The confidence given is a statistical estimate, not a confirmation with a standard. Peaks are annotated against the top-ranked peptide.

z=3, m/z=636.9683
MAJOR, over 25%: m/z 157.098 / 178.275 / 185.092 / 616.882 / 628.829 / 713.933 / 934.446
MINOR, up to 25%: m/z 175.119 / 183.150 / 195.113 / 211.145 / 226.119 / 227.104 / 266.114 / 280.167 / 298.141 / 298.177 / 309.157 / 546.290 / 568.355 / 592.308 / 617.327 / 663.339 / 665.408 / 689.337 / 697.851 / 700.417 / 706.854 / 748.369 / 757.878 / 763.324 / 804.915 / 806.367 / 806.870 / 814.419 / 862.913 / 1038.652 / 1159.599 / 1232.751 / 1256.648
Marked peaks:
| m/z | ion |
|---|---|
| 175.119 | y1 +R |
| 546.290 | y4 +EIE |
| 617.327 | y5 +A |
| 748.369 | y6 +M |
| 934.446 | y7 +W |
| 1159.599 | y9 +PK |
| 1256.648 | y10 +P |
| 628.829 | y10²⁺ |
| 806.367 | y13²⁺ +TSS(+79.97) |
| 862.913 | y14²⁺ +I |
| 185.092 | b2 +SP |
| 298.177 | b3 +I |
| 663.339 | y11-H3PO4²⁺ |
| 706.854 | y12-H3PO4²⁺ |
| 280.167 | b3-H2O |
| 697.851 | b13-H3PO4²⁺ |
| 157.098 | a2 |
| 183.150 | internal PI-CO |
| 195.113 | internal PP |
| 211.145 | internal PI |
| 806.870 | y13²⁺ 13C |
Proposed peptide: SPITSS(+79.97)PPKWMAEIER
How sure: very high
Modified residues: phosphorylation on S6 | Mass error: -1.1 ppm | Explained intensity: 57% | Neutral mass: 1907.883 Da | Order not shown by the fragments: S1-P2, T4-S6, P8-K9, E13-E15

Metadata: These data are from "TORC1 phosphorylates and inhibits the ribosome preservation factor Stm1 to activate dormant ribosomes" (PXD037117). Species listed for the study: Saccharomyces cerevisiae and Homo sapiens. The sample: extract: phosphopeptides (Fe(III)-IMAC enrichment). Acquisition was done on Orbitrap Fusion Lumos.